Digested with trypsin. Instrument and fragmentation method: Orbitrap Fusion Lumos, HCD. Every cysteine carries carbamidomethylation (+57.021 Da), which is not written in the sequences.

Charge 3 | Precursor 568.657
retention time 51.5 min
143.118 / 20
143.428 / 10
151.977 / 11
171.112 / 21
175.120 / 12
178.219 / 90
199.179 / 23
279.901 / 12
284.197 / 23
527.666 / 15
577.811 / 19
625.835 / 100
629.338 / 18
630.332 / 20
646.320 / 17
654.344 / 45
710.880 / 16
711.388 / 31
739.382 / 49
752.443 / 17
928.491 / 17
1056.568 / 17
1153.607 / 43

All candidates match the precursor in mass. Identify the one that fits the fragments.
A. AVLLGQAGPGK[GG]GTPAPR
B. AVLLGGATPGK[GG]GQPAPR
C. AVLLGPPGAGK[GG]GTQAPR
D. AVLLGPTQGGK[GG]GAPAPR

C = AVLLGPPGAGK[GG]GTQAPR.

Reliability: confident, 99%
Explained peaks: 175.120 [y1], 629.338 [y6], 928.491 [y8], 1056.568 [y10], 1153.607 [y11], 625.835 [y12^2], 654.344 [y13^2], 710.880 [y14^2], 171.112 [b2], 284.197 [b3], 143.118 [a2]